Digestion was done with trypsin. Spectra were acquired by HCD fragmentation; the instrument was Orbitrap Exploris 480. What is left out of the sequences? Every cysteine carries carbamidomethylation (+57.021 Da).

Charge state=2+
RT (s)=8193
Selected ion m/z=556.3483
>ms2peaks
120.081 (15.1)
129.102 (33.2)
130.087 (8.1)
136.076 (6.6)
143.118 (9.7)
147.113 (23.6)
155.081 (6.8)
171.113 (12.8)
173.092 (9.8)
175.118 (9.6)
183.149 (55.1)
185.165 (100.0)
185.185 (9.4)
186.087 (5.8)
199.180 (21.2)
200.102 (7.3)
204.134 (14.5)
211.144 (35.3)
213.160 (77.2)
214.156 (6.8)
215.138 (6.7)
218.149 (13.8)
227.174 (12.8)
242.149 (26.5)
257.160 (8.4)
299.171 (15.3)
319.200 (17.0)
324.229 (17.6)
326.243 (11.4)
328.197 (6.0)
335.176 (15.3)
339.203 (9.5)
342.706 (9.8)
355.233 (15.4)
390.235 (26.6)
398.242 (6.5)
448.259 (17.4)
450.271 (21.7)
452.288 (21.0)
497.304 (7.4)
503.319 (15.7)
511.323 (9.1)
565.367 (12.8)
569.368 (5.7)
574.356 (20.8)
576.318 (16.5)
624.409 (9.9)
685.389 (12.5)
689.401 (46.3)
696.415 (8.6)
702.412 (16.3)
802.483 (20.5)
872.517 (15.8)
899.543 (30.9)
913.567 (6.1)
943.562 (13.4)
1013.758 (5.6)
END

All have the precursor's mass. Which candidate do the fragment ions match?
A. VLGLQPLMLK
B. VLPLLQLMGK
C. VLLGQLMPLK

Chosen: B (VLPLLQLMGK).

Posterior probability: 99%
Peak identities: y1 147.113, y2 204.134, y3 335.176, y4 448.259, y5 576.318, y6 689.401, y7 802.483, y8 899.543, y8++ 450.271, b2 213.160, y1-H2O 129.102, y1-NH3 130.087, a2 185.165, int(LPL) 324.229, int(LLQ) 355.233, int(PLLQ) 452.288, int(PLLQL) 565.367, int(PLLQLM) 696.415